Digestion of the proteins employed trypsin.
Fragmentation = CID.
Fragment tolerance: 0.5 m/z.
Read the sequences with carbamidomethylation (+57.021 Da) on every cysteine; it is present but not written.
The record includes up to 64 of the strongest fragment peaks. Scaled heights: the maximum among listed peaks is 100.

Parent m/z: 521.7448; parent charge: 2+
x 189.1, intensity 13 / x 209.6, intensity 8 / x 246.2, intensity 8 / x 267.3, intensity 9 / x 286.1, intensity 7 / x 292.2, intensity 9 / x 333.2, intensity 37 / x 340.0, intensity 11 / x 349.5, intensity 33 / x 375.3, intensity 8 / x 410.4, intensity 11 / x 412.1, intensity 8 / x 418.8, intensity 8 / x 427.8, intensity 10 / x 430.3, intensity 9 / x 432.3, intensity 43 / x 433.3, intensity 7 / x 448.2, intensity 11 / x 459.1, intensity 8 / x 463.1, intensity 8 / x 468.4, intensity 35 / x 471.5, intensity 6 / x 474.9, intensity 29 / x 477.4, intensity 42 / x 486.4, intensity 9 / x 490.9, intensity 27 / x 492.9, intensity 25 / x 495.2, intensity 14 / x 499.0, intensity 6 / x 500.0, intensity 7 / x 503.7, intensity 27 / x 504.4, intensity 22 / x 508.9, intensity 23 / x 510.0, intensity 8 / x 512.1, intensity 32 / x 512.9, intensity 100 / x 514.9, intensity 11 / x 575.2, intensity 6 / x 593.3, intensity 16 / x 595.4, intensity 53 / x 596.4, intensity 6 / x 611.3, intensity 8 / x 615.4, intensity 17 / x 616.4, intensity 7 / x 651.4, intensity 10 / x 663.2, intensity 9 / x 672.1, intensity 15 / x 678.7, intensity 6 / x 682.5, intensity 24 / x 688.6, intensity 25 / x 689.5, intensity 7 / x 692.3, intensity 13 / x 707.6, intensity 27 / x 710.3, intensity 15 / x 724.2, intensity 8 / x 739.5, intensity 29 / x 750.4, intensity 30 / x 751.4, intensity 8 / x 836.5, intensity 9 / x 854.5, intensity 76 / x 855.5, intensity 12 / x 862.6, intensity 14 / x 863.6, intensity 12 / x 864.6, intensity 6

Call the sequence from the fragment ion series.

With a charge of 2+, the precursor at m/z 521.7448 amounts to 1041.475 Da as a neutral molecule.

y ions: C-terminus first, starting mass water plus a proton (19.018):
y2 246.2: +227.2 = maybe A + R, or K/Q + V, or L/I + N; order not shown
y3 333.2: +87.0 = S
y4 432.3: +99.1 = V
y5 595.4: +163.1 = Y
y6 682.5: +87.1 = S
y7 739.5: +57.0 = G
y8 854.5: +115.0 = D
Remainder from the last y ion to MH+: 188.0 = maybe G + M, or S + T; order not shown

b ladder, read from the N-terminal end, beginning with a proton (1.007):
b2 189.1: +188.1 = maybe G + M, or S + T; order not shown
b ion 448.2: +259.1 = maybe C(+57.02) + V, or K/Q + M; order not shown
b ion 611.3: +163.1 = Y
b ion 710.3: +99.0 = V
Between the last b ion and the whole peptide (MH+ - H2O): 314.2 = maybe K/Q + W; order not shown

Partial sequence: {188.1}DGSYVS{227.2}.

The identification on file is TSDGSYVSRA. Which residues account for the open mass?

The gap of 188.1 is TS, calculated 188.080.
The gap of 227.2 is RA, calculated 227.138.
Whole peptide: calculated 1041.473 Da, measured 1041.475.

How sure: near certain
Assignments: 189.1 is b2, 246.2 is y2, 286.1 is b3-18, 333.2 is y3, 427.8 is y8^2+, 430.3 is b5-18, 432.3 is y4, 433.3 is y4 13C, 448.2 is b5, 471.5 is y9^2+, 477.4 is b9^2+, 512.9 is precursor-18^2+, 593.3 is b6-18, 595.4 is y5, 596.4 is y5 13C, 611.3 is b6, 682.5 is y6, 692.3 is b7-18, 710.3 is b7, 739.5 is y7, 836.5 is y8-18, 854.5 is y8, 855.5 is y8 13C